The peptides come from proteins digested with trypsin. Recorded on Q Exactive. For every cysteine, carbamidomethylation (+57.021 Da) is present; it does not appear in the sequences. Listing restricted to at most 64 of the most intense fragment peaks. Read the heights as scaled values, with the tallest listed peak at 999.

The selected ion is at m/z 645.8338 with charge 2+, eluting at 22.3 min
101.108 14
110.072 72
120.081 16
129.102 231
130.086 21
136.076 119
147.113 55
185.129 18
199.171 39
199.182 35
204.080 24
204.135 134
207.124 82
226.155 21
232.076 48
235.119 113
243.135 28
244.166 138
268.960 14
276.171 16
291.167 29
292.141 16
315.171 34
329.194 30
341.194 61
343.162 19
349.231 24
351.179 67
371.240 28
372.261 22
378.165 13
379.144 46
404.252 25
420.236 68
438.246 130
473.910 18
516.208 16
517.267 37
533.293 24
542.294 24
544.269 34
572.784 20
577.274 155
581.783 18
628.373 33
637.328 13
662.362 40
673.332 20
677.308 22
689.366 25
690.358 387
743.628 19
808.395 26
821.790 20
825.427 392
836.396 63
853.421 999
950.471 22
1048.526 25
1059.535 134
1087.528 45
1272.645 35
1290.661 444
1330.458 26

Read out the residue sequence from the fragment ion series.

The uncharged mass of the precursor at m/z 645.8338 (2+) is 1289.653 Da.

y ions read from the C-terminal end; the starting point is water plus a proton (19.018):
y1 147.113: +128.095 = K
y2 204.135: +57.022 = G
y3 341.194: +137.059 = H
y4 438.246: +97.052 = P
From the last y ion to the whole peptide (MH+): 852.41 = an open gap

b fragments, read from the N-terminus, starting with one proton (1.007):
b? 577.274: +576.267 = an open gap
b? 690.358: +113.084 = L/I
b? 853.421: +163.063 = Y
b? 950.471: +97.050 = P
b? 1087.528: +137.057 = H
Remainder from the last b ion to MH+ minus water: 185.12 = possibly G + K (order not shown)

Putting the steps together: {576.267}LYPHGK. This is not a full sequence. L = Leu or Ile.

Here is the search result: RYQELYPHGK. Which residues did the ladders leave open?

- RYQE: calculated 576.266, observed 576.267
The peptide's calculated mass is 1289.652 Da.

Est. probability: 99%
Annotated peaks: 147.113 = y1 | 204.135 = y2 | 341.194 = y3 | 438.246 = y4 | 577.274 = b4 | 690.358 = b5 | 853.421 = b6 | 950.471 = b7 | 1087.528 = b8 | 544.269 = b8^2 | 572.784 = b9^2 | 129.102 = y1-H2O | 130.086 = y1-NH3 | 825.427 = y7-H2O | 673.332 = b5-NH3 | 836.396 = b6-NH3 | 420.236 = a3 | 662.362 = a5 | 1059.535 = a8 | 637.328 = prec-NH3^2 | 1290.661 = prec | 207.124 = internal PH-CO | 235.119 = internal PH | 243.135 = internal EL | 292.141 = internal PHG | 101.108 = Imm-K | 110.072 = Imm-H | 136.076 = Imm-Y